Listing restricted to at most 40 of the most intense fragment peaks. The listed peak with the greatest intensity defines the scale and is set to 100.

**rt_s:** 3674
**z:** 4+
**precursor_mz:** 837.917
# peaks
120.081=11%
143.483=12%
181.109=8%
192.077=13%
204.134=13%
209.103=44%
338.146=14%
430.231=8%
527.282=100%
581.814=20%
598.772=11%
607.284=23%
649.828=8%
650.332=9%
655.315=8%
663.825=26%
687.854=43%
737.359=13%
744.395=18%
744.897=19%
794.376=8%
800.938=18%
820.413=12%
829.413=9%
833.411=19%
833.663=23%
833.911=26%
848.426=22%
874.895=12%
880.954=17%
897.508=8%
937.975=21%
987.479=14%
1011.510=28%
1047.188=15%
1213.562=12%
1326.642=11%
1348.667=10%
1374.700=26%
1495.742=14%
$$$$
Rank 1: unknown
Observed mass: 3347.639 Da

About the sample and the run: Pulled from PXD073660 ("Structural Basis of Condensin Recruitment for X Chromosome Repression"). In terms of species, the sample is from Caenorhabditis elegans. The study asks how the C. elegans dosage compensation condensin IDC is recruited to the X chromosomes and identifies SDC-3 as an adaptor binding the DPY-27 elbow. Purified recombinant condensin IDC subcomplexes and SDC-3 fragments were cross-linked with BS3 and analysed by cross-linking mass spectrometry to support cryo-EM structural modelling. Sample details: treatment: BS3 cross-linking; dose: 0.5 mM BS3; extract: in-gel trypsin digest of cross-linked bands. Protein cleavage by trypsin. Mass spectrometer used: Orbitrap Ascend.